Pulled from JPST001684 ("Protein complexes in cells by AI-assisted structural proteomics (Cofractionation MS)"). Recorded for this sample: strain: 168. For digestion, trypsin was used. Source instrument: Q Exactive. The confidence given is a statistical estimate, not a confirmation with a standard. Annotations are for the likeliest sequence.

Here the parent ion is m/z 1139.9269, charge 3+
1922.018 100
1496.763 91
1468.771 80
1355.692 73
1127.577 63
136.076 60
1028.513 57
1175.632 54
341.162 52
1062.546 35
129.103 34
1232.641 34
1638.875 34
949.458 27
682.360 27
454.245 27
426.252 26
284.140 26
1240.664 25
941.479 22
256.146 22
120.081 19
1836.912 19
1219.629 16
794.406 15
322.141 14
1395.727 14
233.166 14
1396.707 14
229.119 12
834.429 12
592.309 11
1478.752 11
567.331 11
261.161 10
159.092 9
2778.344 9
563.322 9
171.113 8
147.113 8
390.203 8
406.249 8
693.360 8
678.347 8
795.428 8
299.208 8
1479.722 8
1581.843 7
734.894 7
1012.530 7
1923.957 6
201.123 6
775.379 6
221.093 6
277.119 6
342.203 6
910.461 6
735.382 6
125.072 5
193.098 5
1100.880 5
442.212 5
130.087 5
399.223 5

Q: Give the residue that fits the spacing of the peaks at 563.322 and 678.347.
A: The peaks are 115.025 apart, matching aspartate (D) with residue mass 115.027.

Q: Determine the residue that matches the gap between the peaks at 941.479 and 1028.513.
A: Between the peaks lies a gap of 87.034, matching serine (S), for which the residue mass is 87.032.

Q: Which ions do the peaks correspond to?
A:
147.113,y1 +K
406.249,y3 +MK
592.309,y5 +GE
693.360,y6 +T
794.406,y7 +T
941.479,y8 +F
1028.513,y9 +S
1127.577,y10 +V
1240.664,y11 +I
1355.692,y12 +D
1468.771,y13 +I
734.894,y13^2
1581.843,y14 +I
1638.875,y15 +G
1922.018,y17 +PW
299.208,b3 +KAV
563.322,b5 +TY
678.347,b6 +D
834.429,b8 +GV
949.458,b9 +D
1062.546,b10 +L
1175.632,b11 +I
1232.641,b12 +G
1395.727,b13 +Y
1496.763,b14 +T
1836.912,b17 +PWG
129.103,y1-H2O
130.087,y1-NH3
1478.752,b14-H2O
1479.722,b14-NH3
910.461,b17-NH3^2
171.113,int AV
193.098,int GY-CO
201.123,int VT
221.093,int GY
229.119,int DL
256.146,int PW-CO
284.140,int PW
322.141,int GYT
341.162,int PWG
342.203,int DLI
399.223,int DLIG
442.212,int TPWG
454.245,int PWGI
567.331,int PWGII
682.360,int PWGIID
120.081,imm. F
136.076,imm. Y
159.092,imm. W

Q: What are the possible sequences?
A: KAVTYDGVDLIGYTPWGIIDIVSFTTGEMKK (confidence 0.99)